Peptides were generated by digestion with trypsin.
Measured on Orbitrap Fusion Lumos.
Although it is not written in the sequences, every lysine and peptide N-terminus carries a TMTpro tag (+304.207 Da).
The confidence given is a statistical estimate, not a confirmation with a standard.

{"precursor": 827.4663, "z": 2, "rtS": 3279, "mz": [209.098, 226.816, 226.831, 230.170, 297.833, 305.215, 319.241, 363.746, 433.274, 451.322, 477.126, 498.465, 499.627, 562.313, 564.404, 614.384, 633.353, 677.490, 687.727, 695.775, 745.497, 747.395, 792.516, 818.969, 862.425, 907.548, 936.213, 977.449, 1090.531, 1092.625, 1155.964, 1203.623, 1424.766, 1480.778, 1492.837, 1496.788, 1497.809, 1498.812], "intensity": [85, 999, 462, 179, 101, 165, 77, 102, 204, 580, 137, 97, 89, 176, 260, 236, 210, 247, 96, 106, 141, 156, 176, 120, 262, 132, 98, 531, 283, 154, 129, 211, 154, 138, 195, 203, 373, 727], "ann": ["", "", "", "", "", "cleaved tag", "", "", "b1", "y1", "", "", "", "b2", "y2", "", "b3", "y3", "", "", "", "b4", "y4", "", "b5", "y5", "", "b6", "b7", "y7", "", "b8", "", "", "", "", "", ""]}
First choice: QEANN(deam)DILK
Estimated probability: 0.99
PTMs: deamidation on N5 | Molecular formula: C59[13C]14H122N14[15N]4O24 | Mass error: -3.0 ppm | Bond coverage: 8 of 8 | Measured neutral mass: 1652.918 Da | Stretches of unproven order: none